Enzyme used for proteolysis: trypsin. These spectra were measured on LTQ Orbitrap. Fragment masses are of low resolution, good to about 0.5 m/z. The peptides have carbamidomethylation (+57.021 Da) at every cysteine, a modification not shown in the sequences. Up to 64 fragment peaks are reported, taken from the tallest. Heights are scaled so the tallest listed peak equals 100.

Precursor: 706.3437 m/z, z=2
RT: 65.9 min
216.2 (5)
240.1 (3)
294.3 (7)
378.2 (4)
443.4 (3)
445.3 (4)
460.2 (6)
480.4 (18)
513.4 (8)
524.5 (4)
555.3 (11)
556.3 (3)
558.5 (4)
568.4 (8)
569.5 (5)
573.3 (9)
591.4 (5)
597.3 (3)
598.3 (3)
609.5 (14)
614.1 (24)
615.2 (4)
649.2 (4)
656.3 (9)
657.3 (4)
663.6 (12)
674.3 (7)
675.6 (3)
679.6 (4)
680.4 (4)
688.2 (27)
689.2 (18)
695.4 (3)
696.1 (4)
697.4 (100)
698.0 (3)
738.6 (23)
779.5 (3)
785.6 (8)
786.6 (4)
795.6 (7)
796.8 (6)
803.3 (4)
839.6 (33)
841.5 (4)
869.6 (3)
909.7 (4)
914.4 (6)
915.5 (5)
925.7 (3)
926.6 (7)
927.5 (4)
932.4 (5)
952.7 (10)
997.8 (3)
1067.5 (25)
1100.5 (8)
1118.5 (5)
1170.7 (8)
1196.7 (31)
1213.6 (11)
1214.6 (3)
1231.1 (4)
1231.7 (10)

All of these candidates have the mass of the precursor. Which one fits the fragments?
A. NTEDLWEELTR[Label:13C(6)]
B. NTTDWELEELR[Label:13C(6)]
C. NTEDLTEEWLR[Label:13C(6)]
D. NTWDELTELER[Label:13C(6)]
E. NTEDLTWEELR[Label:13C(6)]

The answer is C, NTEDLTEEWLR[Label:13C(6)]. Count the b and y ions that match: 10 for A, 6 for B, 17 for C, 4 for D and 13 for E.

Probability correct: 99%
What each peak is:
216.2	b2
294.3	y2
443.4	b4-NH3
460.2	b4
480.4	y3
555.3	b5-H2O
573.3	b5
591.4	y4-H2O
609.5	y4
656.3	b6-H2O
674.3	b6
697.4	parent-H2O^2
738.6	y5
785.6	b7-H2O
803.3	b7
839.6	y6
914.4	b8-H2O
932.4	b8
952.7	y7
1067.5	y8
1100.5	b9-H2O
1118.5	b9
1196.7	y9
1213.6	b10-H2O
1231.7	b10